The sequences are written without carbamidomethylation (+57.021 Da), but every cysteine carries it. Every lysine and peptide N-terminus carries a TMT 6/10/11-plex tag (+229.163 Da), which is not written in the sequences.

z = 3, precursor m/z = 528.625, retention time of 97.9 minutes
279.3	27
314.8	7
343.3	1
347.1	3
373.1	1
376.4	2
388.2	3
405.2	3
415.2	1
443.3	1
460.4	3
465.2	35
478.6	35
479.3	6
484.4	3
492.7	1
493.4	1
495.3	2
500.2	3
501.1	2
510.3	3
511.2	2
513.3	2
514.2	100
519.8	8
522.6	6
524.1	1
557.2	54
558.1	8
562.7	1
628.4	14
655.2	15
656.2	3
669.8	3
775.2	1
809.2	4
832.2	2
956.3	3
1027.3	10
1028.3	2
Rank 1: FFMPGFAPLTAR [99%]
Mods: only the fixed ones
Molecular formula: C74[13C]4H115N16[15N]O16S
Theoretical neutral mass: 1582.8533 Da
Backbone bonds with an ion: 6 of 11
Observed mass: 1582.853 Da
Stretches of unproven order: F1-M3, P4-G5, P8-L9, A11-R12
Peak assignments:
| m/z | ion |
|---|---|
| 279.3 | y5^2+ |
| 314.8 | y6^2+ |
| 347.1 | y3 |
| 388.2 | y7^2+ |
| 465.2 | y9^2+ |
| 478.6 | b6^2+ |
| 514.2 | b7^2+ |
| 557.2 | y5 |
| 558.1 | y5 isotope |
| 628.4 | y6 |
| 655.2 | b3 |
| 656.2 | b3 isotope |
| 669.8 | b10^2+ |
| 809.2 | b5 |
| 956.3 | b6 |
| 1027.3 | b7 |
| 1028.3 | b7 isotope |

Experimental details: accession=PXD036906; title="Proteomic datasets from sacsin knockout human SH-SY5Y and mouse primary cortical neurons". The sample was sourced from Mus musculus. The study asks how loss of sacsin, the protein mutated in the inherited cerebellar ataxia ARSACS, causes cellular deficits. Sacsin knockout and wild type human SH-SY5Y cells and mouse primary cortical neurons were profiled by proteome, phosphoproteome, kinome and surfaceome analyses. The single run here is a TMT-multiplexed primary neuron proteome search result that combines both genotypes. Digestion: trypsin. The method of fragmentation was CID. Low-resolution MS/MS; allow 0.5 m/z on fragment masses.